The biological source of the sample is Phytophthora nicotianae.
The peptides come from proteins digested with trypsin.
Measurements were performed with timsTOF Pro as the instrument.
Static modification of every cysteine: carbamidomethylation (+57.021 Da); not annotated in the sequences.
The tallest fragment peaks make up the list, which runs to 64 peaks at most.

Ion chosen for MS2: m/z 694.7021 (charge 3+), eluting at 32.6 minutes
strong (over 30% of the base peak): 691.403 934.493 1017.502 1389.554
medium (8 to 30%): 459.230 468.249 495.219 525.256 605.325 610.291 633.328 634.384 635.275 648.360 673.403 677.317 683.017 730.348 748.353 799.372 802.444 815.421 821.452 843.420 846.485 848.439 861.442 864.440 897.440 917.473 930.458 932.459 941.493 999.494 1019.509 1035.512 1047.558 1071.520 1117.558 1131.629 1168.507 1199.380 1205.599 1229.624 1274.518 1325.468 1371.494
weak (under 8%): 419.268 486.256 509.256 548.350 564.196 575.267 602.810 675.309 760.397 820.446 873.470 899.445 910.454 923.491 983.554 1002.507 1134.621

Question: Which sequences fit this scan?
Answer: LATAEFDLSSINEGSTVTVK
P(correct): 0.90
Alternatives: none

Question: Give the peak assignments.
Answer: y6 at 634.384; y7 at 691.403; y8 at 820.446; y9 at 934.493; y10 at 1047.558; y11 at 1134.621; b5 at 486.256; b6 at 633.328; b7 at 748.353; b8 at 861.442; b10 at 1035.512; y7-H2O at 673.403; y8-H2O at 802.444; y9-NH3 at 917.473; y9-NH3++ at 459.230; y11-NH3 at 1117.558; y12-NH3++ at 602.810; b5-H2O at 468.249; b7-H2O at 730.348; b8-H2O at 843.420; b9-H2O at 930.458; b10-H2O at 1017.502

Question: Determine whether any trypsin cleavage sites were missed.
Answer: No missed cleavages.

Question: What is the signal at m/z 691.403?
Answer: The peak at m/z 691.403 comes from y7, that is, the last 7 residues (GSTVTVK), charge 1+.

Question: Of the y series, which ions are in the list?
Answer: y6, y7, y8, y9, y10 and y11.

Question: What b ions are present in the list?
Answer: b5, b6, b7, b8 and b10.